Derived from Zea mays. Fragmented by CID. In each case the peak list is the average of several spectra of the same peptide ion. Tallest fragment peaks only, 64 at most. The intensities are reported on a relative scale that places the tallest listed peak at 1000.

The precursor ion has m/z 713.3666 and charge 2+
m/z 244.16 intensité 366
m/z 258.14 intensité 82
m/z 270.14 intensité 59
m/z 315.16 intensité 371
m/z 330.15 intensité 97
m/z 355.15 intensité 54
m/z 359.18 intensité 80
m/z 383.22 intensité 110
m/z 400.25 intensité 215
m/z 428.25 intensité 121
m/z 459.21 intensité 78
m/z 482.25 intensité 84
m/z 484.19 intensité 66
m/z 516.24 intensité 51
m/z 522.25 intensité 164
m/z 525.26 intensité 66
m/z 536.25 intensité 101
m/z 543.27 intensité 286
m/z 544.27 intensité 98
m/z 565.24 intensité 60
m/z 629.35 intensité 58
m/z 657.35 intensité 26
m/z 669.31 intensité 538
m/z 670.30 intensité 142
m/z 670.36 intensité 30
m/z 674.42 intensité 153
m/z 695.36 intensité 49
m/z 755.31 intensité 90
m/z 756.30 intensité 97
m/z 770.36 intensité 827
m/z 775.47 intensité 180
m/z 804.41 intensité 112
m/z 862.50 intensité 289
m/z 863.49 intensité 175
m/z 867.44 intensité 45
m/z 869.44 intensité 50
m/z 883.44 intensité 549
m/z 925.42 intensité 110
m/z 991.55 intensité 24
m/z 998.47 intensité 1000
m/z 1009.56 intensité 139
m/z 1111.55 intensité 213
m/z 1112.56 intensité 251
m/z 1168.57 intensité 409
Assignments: 244.16 is y2 +PK | 359.18 is y3 +D | 522.25 is y4 +Y | 669.31 is y5 +F | 770.36 is y6 +T | 883.44 is y7 +L | 998.47 is y8 +D | 1111.55 is y9 +L | 1168.57 is y10 +G | 258.14 is b3 +SGL | 315.16 is b4 +G | 428.25 is b5 +L | 543.27 is b6 +D | 525.26 is b6-H2O | 400.25 is a5 | 544.27 is b6 13C | 1112.56 is y9 13C
Top candidate: SGLGLDLTFYDPK, 99%
Modifications: none
Molecular formula: C66H100N14O21
Monoisotopic mass: 1424.7187 Da
Share of listed intensity explained: 69%
Bonds covered: 9 of 12
Order taken from the database: S1-L3, P12-K13